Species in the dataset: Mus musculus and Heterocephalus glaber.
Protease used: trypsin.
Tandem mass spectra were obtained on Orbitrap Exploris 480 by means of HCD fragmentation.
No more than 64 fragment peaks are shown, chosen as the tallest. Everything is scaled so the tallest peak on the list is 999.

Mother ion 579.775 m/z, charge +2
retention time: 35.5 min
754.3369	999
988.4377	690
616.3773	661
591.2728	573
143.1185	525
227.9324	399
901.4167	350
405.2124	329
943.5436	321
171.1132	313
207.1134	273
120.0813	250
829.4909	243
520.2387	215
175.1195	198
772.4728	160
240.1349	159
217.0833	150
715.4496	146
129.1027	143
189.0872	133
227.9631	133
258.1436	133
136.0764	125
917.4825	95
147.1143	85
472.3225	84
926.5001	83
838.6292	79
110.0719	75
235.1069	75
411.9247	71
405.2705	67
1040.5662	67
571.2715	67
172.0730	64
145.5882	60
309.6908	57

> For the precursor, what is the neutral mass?
1157.535 Da; that is (m/z − 1.00728) times 2.

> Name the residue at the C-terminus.
Arginine (R)

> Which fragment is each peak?
immonium F = 120.0813, immonium Y = 136.0764, a2 = 143.1185, b2 = 171.1132, y1 = 175.1195, int(DT-CO) = 189.0872, int(SF-CO) = 207.1134, int(DT) = 217.0833, int(SF) = 235.1069, b3-H2O = 240.1349, b3 = 258.1436, b4 = 405.2124, y4 = 520.2387, p-NH3^2 = 571.2715, y5 = 591.2728, b7 = 754.3369, y7 = 901.4167, y8 = 988.4377

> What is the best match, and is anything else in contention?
{"GLSFYADTER": "99%"}

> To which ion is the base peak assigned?
mz=754.3369; ion=b7; description=the first 7 residues (GLSFYAD), charge 1+